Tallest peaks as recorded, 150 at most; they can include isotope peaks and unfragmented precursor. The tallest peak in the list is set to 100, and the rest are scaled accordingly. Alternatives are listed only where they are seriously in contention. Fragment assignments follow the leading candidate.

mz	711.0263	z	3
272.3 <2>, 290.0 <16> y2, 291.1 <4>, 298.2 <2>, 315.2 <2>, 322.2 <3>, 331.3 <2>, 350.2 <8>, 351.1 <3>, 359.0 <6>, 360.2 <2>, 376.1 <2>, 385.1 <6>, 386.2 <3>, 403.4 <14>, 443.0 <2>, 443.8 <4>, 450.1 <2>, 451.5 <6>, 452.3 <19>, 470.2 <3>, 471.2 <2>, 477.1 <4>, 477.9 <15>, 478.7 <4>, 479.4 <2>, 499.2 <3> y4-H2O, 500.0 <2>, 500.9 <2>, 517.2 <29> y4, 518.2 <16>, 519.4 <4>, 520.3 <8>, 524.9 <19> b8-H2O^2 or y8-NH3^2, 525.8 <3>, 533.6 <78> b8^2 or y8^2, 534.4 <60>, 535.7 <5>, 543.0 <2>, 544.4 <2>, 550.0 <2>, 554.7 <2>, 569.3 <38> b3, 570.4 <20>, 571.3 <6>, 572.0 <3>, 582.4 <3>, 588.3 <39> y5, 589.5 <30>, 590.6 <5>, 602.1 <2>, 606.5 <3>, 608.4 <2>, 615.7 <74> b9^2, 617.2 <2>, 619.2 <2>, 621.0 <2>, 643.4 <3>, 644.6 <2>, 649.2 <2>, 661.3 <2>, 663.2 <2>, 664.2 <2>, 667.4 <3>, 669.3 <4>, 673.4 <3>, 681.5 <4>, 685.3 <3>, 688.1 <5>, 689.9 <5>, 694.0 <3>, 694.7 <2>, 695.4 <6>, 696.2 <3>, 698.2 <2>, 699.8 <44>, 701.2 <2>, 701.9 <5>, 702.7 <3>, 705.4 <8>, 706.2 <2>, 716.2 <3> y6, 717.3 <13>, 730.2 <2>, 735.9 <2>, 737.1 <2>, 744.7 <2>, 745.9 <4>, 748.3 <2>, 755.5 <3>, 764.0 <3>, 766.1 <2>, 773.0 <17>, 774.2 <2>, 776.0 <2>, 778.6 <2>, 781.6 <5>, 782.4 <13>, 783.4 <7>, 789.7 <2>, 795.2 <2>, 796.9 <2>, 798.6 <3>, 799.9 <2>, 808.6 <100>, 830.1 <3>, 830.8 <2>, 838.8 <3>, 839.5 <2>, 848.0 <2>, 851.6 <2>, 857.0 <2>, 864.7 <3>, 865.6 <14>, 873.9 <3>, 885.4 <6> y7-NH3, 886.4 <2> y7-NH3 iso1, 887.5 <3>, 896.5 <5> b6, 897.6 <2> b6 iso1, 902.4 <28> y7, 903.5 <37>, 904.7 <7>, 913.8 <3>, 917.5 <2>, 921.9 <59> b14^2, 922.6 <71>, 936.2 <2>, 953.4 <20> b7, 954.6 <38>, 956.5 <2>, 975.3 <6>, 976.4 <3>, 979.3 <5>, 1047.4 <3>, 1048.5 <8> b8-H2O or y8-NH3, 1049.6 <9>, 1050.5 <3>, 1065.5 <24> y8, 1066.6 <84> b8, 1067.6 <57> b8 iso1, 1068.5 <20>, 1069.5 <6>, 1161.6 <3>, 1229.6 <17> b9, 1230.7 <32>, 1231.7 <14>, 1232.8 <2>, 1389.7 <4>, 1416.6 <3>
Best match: (tmt)-EPIPDDGIYWQANLDR - confident, 99%
Theoretical neutral mass: 2130.0585 Da | Precursor mass error: -0.7 ppm | Share of listed intensity explained: 40% | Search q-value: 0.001 | Organism: Homo sapiens | Stretches of unproven order: E1-I3, P4-D6, N13-L14, D15-R16

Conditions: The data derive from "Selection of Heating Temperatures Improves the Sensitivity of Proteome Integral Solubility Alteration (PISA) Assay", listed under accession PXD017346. Species sampled: Homo sapiens. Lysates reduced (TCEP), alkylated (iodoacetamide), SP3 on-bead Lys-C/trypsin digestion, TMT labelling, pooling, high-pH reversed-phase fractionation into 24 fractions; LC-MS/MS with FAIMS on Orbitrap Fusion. Recorded for this sample: material: cell line lysate. Digestion of the proteins employed trypsin. The measurements used Orbitrap Fusion as the mass spectrometer and CID for fragmentation. MS2 resolution: low (0.5 m/z tolerance).